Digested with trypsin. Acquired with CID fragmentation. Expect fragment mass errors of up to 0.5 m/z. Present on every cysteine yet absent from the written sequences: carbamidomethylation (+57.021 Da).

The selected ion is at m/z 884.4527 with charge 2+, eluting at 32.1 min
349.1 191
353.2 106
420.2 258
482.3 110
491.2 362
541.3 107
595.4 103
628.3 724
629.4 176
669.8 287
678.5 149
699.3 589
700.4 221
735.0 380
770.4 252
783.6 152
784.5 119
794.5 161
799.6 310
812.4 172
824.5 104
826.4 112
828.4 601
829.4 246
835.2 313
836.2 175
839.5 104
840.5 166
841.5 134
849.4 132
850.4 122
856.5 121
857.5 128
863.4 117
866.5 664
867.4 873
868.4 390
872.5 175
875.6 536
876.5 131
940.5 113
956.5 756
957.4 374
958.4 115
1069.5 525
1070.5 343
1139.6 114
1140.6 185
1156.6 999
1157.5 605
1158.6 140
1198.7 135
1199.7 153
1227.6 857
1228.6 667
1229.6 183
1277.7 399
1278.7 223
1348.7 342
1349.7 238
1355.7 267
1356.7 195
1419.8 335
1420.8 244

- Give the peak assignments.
  349.1 y3, 420.2 y4, 491.2 y5, 541.3 b5, 595.4 b6-NH3, 628.3 y6, 629.4 y6 iso1, 678.5 y13++, 699.3 y7 or b7, 735.0 y14++, 794.5 b8-H2O, 799.6 y15++, 812.4 b8, 828.4 y8, 829.4 y8 iso1, 835.2 y16++, 875.6 p-H2O++, 940.5 b9, 956.5 y9, 957.4 y9 iso1, 1069.5 y10, 1070.5 y10 iso1, 1139.6 y11-NH3, 1140.6 b11, 1156.6 y11, 1157.5 y11 iso1, 1227.6 y12, 1228.6 y12 iso1, 1277.7 b12, 1278.7 b12 iso1, 1348.7 b13, 1349.7 b13 iso1, 1355.7 y13, 1356.7 y13 iso1, 1419.8 b14, 1420.8 b14 iso1

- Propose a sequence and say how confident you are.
  VAELQASLQEAHAASSR
P(correct): 0.99
Alternative assignments: none in contention

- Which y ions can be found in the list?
  y3, y4, y5, y6, y8, y9, y10, y11, y12, y13, y14, y15 and y16.

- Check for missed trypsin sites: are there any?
  Zero missed sites.